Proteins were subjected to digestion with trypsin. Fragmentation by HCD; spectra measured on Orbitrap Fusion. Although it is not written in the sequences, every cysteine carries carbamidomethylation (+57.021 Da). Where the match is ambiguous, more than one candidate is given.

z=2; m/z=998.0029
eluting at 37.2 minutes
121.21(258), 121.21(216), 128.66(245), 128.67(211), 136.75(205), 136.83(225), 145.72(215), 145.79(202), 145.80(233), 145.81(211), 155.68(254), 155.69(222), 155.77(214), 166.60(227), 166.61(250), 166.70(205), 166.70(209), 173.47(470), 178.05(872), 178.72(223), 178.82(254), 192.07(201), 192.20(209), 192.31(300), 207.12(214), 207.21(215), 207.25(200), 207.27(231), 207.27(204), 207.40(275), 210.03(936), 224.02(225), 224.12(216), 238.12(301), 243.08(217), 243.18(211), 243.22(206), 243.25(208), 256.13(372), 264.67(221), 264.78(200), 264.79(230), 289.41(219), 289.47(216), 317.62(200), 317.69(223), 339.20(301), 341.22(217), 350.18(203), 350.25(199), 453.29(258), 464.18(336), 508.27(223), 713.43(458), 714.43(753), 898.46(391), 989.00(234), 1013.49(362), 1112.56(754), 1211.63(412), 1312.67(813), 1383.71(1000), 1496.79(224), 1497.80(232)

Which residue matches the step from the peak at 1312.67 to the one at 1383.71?
They sit 71.04 apart, and that matches alanine (A) (residue mass 71.04).

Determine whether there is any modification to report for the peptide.
None to report.

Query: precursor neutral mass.
The neutral mass is 1993.991 Da, from (m/z − 1.00728) × 2.

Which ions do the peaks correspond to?
- y3, 508.27
- y6, 898.46
- y7, 1013.49
- y8, 1112.56
- y9, 1211.63
- y10, 1312.67
- y11, 1383.71
- y12, 1496.79
- prec-H2O 2+, 989.00
- internal PGT-H2O, 238.12
- internal PGT, 256.13
- y12 M+1, 1497.80

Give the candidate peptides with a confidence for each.
1) QDPGTIATVVDNYLFWR, probability 99%

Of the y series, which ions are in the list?
y3, y6, y7, y8, y9, y10, y11 and y12.

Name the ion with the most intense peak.
Peak m/z 1383.71 -> y11: the last 11 residues (ATVVDNYLFWR), charge 1+.

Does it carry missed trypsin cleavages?
Missed cleavages: none.